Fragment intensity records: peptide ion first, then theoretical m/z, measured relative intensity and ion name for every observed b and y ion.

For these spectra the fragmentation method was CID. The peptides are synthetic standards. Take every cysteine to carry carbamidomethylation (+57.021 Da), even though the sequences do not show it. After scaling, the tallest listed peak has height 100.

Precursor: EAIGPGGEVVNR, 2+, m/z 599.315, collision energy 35
mz=175.119; int=1; annotation=y1,
mz=201.087; int=7; annotation=b2,
mz=289.162; int=13; annotation=y2,
mz=314.171; int=6; annotation=b3,
mz=337.185; int=1; annotation=y6^2+,
mz=365.696; int=1; annotation=y7^2+,
mz=371.193; int=7; annotation=b4,
mz=388.230; int=18; annotation=y3,
mz=414.222; int=46; annotation=y8^2+,
mz=442.733; int=90; annotation=y9^2+,
mz=468.245; int=1; annotation=b5,
mz=487.299; int=16; annotation=y4,
mz=499.275; int=100; annotation=y10^2+,
mz=525.267; int=2; annotation=b6,
mz=534.793; int=3; annotation=y11^2+,
mz=582.288; int=4; annotation=b7,
mz=616.341; int=7; annotation=y5,
mz=673.363; int=15; annotation=y6,
mz=711.331; int=3; annotation=b8,
mz=730.384; int=6; annotation=y7,
mz=810.399; int=4; annotation=b9,
mz=827.437; int=53; annotation=y8,
mz=884.458; int=60; annotation=y9,
mz=909.468; int=5; annotation=b10,
mz=997.543; int=3; annotation=y10,
mz=1023.511; int=2; annotation=b11,
mz=1068.580; int=1; annotation=y11

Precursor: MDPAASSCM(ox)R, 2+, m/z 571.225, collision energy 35
mz=175.119; int=1; annotation=y1,
mz=247.075; int=2; annotation=b2,
mz=322.154; int=1; annotation=y2,
mz=344.127; int=1; annotation=b3,
mz=364.147; int=1; annotation=y6^2+,
mz=415.165; int=2; annotation=b4,
mz=448.192; int=100; annotation=y8^2+,
mz=482.185; int=2; annotation=y3,
mz=486.202; int=10; annotation=b5,
mz=505.705; int=6; annotation=y9^2+,
mz=569.217; int=1; annotation=y4,
mz=656.249; int=12; annotation=y5,
mz=660.266; int=1; annotation=b7,
mz=727.286; int=7; annotation=y6,
mz=798.323; int=3; annotation=y7,
mz=820.296; int=1; annotation=b8,
mz=895.376; int=6; annotation=y8,
mz=967.332; int=1; annotation=b9,
mz=1010.403; int=1; annotation=y9

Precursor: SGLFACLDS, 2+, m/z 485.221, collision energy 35
mz=145.061; int=1; annotation=b2,
mz=221.077; int=2; annotation=y2,
mz=258.145; int=12; annotation=b3,
mz=334.161; int=2; annotation=y3,
mz=405.213; int=14; annotation=b4,
mz=476.250; int=100; annotation=b5,
mz=494.192; int=7; annotation=y4,
mz=565.229; int=16; annotation=y5,
mz=636.281; int=6; annotation=b6,
mz=712.297; int=21; annotation=y6,
mz=749.365; int=4; annotation=b7,
mz=825.381; int=3; annotation=y7,
mz=864.392; int=2; annotation=b8,
mz=882.403; int=1; annotation=y8

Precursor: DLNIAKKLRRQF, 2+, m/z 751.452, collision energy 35
mz=229.118; int=2; annotation=b2,
mz=294.145; int=1; annotation=y2,
mz=328.192; int=1; annotation=b6^2+,
mz=343.161; int=6; annotation=b3,
mz=392.240; int=1; annotation=b7^2+,
mz=424.267; int=3; annotation=y6^2+,
mz=450.246; int=6; annotation=y3,
mz=456.245; int=3; annotation=b4,
mz=488.314; int=2; annotation=y7^2+,
mz=527.282; int=3; annotation=b5,
mz=580.375; int=4; annotation=y9^2+,
mz=604.883; int=15; annotation=b10^2+,
mz=606.347; int=3; annotation=y4,
mz=637.396; int=7; annotation=y10^2+,
mz=655.377; int=4; annotation=b6,
mz=668.912; int=22; annotation=b11^2+,
mz=693.938; int=100; annotation=y11^2+,
mz=719.431; int=18; annotation=y5,
mz=783.472; int=1; annotation=b7,
mz=847.526; int=2; annotation=y6,
mz=896.556; int=2; annotation=b8,
mz=975.621; int=1; annotation=y7,
mz=1046.658; int=2; annotation=y8,
mz=1052.657; int=4; annotation=b9,
mz=1159.742; int=1; annotation=y9,
mz=1208.759; int=1; annotation=b10,
mz=1273.785; int=1; annotation=y10,
mz=1336.817; int=1; annotation=b11,
mz=1386.869; int=1; annotation=y11

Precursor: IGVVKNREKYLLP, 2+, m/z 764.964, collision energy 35
mz=229.155; int=1; annotation=y2,
mz=270.181; int=1; annotation=b3,
mz=306.197; int=1; annotation=b6^2+,
mz=342.239; int=1; annotation=y3,
mz=369.250; int=1; annotation=b4,
mz=384.248; int=1; annotation=b7^2+,
mz=497.345; int=1; annotation=b5,
mz=505.302; int=1; annotation=y4,
mz=512.817; int=1; annotation=b9^2+,
mz=580.843; int=1; annotation=y9^2+,
mz=594.348; int=1; annotation=b10^2+,
mz=611.388; int=1; annotation=b6,
mz=630.377; int=1; annotation=y10^2+,
mz=633.397; int=1; annotation=y5,
mz=650.890; int=5; annotation=b11^2+,
mz=679.911; int=1; annotation=y11^2+,
mz=707.432; int=100; annotation=b12^2+,
mz=767.489; int=1; annotation=b7,
mz=896.531; int=1; annotation=b8,
mz=918.541; int=1; annotation=y7,
mz=1024.626; int=1; annotation=b9,
mz=1032.584; int=1; annotation=y8,
mz=1160.679; int=1; annotation=y9,
mz=1187.690; int=1; annotation=b10,
mz=1259.747; int=1; annotation=y10,
mz=1300.774; int=1; annotation=b11,
mz=1413.858; int=1; annotation=b12,
mz=1415.837; int=1; annotation=y12

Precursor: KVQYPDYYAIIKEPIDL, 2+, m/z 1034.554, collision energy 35
mz=356.229; int=2; annotation=b3,
mz=360.213; int=1; annotation=y3,
mz=457.266; int=30; annotation=y4,
mz=506.308; int=1; annotation=y9^2+,
mz=519.293; int=14; annotation=b4,
mz=529.253; int=1; annotation=b8^2+,
mz=564.772; int=1; annotation=b9^2+,
mz=586.308; int=9; annotation=y5,
mz=616.345; int=1; annotation=b5,
mz=621.314; int=1; annotation=b10^2+,
mz=669.371; int=1; annotation=y11^2+,
mz=714.403; int=34; annotation=y6,
mz=726.885; int=1; annotation=y12^2+,
mz=731.372; int=25; annotation=b6,
mz=741.903; int=1; annotation=b12^2+,
mz=775.411; int=3; annotation=y13^2+,
mz=806.424; int=34; annotation=b13^2+,
mz=827.487; int=30; annotation=y7,
mz=854.951; int=8; annotation=b14^2+,
mz=856.943; int=2; annotation=y14^2+,
mz=894.436; int=8; annotation=b7,
mz=911.493; int=23; annotation=b15^2+,
mz=920.972; int=2; annotation=y15^2+,
mz=940.571; int=10; annotation=y8,
mz=969.006; int=100; annotation=b16^2+,
mz=1011.608; int=13; annotation=y9,
mz=1057.499; int=9; annotation=b8,
mz=1128.536; int=15; annotation=b9,
mz=1174.672; int=7; annotation=y10,
mz=1241.620; int=39; annotation=b10,
mz=1337.735; int=25; annotation=y11,
mz=1354.704; int=51; annotation=b11,
mz=1452.762; int=3; annotation=y12,
mz=1482.799; int=19; annotation=b12,
mz=1549.815; int=32; annotation=y13,
mz=1611.842; int=32; annotation=b13,
mz=1708.895; int=1; annotation=b14,
mz=1712.878; int=8; annotation=y14,
mz=1821.979; int=1; annotation=b15,
mz=1840.937; int=1; annotation=y15,
mz=1940.005; int=1; annotation=y16

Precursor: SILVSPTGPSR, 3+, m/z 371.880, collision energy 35
mz=175.119; int=11; annotation=y1,
mz=180.106; int=1; annotation=y3^2+,
mz=201.123; int=30; annotation=b2,
mz=259.140; int=1; annotation=y5^2+,
mz=262.151; int=2; annotation=y2,
mz=307.666; int=5; annotation=y6^2+,
mz=314.207; int=3; annotation=b3,
mz=359.204; int=7; annotation=y3,
mz=400.717; int=10; annotation=y8^2+,
mz=413.276; int=1; annotation=b4,
mz=416.225; int=1; annotation=y4,
mz=457.259; int=100; annotation=y9^2+,
mz=513.801; int=4; annotation=y10^2+,
mz=517.273; int=1; annotation=y5,
mz=597.361; int=1; annotation=b6,
mz=614.326; int=2; annotation=y6,
mz=698.408; int=1; annotation=b7,
mz=755.430; int=1; annotation=b8,
mz=800.426; int=1; annotation=y8